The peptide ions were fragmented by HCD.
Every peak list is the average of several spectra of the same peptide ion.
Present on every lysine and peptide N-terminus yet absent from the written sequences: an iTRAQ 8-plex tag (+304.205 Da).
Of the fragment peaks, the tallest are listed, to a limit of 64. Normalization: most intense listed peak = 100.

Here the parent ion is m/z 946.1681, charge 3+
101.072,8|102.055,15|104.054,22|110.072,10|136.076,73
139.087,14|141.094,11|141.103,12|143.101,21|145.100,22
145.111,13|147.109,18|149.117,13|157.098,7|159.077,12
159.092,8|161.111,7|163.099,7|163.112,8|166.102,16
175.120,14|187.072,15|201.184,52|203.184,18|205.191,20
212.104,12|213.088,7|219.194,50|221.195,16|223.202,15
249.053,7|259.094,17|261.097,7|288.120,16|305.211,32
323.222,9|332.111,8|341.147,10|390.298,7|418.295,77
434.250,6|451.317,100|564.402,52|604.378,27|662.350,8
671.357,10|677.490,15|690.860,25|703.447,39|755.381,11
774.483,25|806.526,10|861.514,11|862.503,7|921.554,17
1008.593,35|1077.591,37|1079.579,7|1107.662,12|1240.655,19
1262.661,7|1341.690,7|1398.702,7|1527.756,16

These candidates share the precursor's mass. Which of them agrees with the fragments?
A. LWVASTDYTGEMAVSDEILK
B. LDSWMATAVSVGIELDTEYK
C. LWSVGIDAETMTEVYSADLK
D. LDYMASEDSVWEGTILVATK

LWVASTDYTGEMAVSDEILK, candidate A.

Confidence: 0.99
What each peak is:
102.055: imm. E
104.054: imm. M
136.076: imm. Y
159.077: internal AS
159.092: imm. W
187.072: internal GE
288.120: internal TGE
305.211: cleaved tag
332.111: internal SDE
390.298: a1
418.295: b1
451.317: y1
564.402: y2
604.378: b2
677.490: y3
703.447: b3
774.483: b4
806.526: y4
861.514: b5
862.503: b5 iso1
921.554: y5
1008.593: y6
1077.591: b7
1107.662: y7
1240.655: b8
1341.690: b9
1398.702: b10
1527.756: b11